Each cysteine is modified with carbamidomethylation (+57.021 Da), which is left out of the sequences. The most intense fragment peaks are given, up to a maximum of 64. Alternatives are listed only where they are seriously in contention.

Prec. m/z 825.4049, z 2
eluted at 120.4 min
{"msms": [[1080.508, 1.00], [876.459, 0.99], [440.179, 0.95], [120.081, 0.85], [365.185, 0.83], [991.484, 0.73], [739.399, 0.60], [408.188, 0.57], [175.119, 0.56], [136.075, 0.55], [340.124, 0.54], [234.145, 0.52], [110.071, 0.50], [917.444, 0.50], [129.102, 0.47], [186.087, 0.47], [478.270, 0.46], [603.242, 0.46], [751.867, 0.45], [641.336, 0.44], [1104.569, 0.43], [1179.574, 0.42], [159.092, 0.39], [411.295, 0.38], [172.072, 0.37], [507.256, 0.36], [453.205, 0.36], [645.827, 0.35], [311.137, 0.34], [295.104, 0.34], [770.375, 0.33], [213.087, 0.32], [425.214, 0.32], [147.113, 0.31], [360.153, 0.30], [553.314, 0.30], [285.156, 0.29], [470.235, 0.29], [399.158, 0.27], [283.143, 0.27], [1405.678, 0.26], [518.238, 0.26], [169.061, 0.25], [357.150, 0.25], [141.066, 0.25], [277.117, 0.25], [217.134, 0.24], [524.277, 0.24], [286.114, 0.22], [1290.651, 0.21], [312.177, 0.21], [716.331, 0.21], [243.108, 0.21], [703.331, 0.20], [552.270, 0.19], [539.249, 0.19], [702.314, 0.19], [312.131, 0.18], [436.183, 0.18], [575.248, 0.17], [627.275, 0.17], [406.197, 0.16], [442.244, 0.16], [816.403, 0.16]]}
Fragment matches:
175.119,y1 +R
312.177,y2 +H
553.314,y4 +LQ
739.399,y5 +W
876.459,y6 +H
991.484,y7 +D
1104.569,y8 +L
1290.651,y9 +W
645.827,y9^2
1405.678,y10 +D
751.867,y11^2 +P
360.153,b3 +FPD
217.134,a2
816.403,parent-18^2
627.275,internal PDWLD
110.071,imm. H
120.081,imm. F
159.092,imm. W
Assignment: FPDWLDHWLQHR
Certainty: almost certain, 99%
Other contenders: none close
Elemental formula: C79H104N22O18 | Calculated monoisotopic mass: 1648.7899 Da | Precursor error: +3.2 ppm | Explained intensity: 32% | Backbone bonds with an ion: 10 of 11 | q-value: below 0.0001 | Order taken from the database: L9-Q10
Likely also present: ANGNLVYFEYIMSK, 2+, precursor 824.91. Ions: y1 147.113, b2 186.087, y2 234.145, b3 243.108, b4 357.150, y3 365.185, b5 470.235, y4 478.270, y5 641.336, y6 770.375, y7 917.444, y8 1080.508, y9 1179.574

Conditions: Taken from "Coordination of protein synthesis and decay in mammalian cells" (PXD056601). Species of origin: Mus musculus. The sample was digested using trypsin. Instrument = Orbitrap Exploris 480; fragmentation = HCD.